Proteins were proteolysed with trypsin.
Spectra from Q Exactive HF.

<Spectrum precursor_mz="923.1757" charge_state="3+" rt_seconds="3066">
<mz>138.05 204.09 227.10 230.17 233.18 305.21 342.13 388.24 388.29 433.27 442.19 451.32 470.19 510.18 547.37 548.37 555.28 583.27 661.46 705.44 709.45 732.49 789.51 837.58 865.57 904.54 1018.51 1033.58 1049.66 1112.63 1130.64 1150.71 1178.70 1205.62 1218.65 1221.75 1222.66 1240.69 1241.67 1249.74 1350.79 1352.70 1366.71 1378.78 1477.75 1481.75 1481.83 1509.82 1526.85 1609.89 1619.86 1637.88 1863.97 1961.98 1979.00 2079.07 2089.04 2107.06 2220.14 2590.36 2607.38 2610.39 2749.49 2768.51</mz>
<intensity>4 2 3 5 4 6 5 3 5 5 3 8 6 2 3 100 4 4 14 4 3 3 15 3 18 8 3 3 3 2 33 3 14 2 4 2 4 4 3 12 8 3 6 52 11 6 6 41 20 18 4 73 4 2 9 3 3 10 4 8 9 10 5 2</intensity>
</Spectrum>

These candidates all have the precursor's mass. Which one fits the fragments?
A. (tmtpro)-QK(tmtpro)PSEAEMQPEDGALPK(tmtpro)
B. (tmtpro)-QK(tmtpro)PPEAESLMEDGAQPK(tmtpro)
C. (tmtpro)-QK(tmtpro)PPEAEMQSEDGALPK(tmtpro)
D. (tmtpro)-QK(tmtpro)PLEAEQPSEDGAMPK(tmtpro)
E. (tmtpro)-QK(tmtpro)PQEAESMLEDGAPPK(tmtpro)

The answer is (tmtpro)-QK(tmtpro)PSEAEMQPEDGALPK(tmtpro), option A. b and y ions that find a matching peak: 20 for A, 5 for B, 14 for C, 5 for D and 8 for E.

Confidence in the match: 99%
Assignments:
ion	m/z
y2	548.37
b9	1637.88
b7	1378.78
b8	1509.82
y8	1130.64
b2	865.57
a9	1609.89
y5	789.51
y3	661.46
b5	1178.70
b6	1249.74
b14	2107.06
b12	1979.00
a7	1350.79
y1	451.32
y6	904.54
QPED internal	470.19
a8	1481.83
whole tag	305.21
b1	433.27
PED internal	342.13
b15	2220.14
b9-H2O	1619.86
b11	1863.97
y9-H2O	1240.69
PEDGAL internal	583.27
a2	837.58
y4	732.49
b14-H2O	2089.04
PE internal	227.10
b4	1049.66
y7	1033.58
a5	1150.71
a14	2079.07
y9-NH3	1241.67
y8-H2O	1112.63
b12-NH3	1961.98
a6	1221.75